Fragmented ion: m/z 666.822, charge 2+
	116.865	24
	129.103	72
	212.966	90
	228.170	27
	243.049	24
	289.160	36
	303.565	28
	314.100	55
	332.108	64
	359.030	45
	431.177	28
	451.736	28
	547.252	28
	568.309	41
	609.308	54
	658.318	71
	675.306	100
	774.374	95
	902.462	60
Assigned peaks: 289.160 = y(2) +NR, 547.252 = y(4) +EE, 675.306 = y(5) +Q, 774.374 = y(6) +V, 902.462 = y(7) +K, 451.736 = y(7) 2+, 609.308 = y(10) 2+ +SEV, 332.108 = b(3) +DSE, 431.177 = b(4) +V, 314.100 = b(3)-H2O, 658.318 = parent-NH3 2+, 228.170 = internal VK
Match: DSEVKVQEENR
Confidence in the match: 99%
Lower-ranked matches: none
Monoisotopic mass: 1331.6317 Da
Share of listed intensity explained: 67%
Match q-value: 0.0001
From protein: B-cell receptor-associated protein (BCAP31, Q5E9F1)
Protein's organism: Bos taurus
Precursor neutral mass: 1331.629 Da

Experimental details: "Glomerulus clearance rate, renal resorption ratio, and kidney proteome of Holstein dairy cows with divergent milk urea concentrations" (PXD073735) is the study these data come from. Sample from Bos taurus. Sample conditions: strain: German Holstein; material: kidney cortex and medulla; medium: total mixed ration, 15% crude protein. The protease used was trypsin. Instrument used: Q Exactive HF.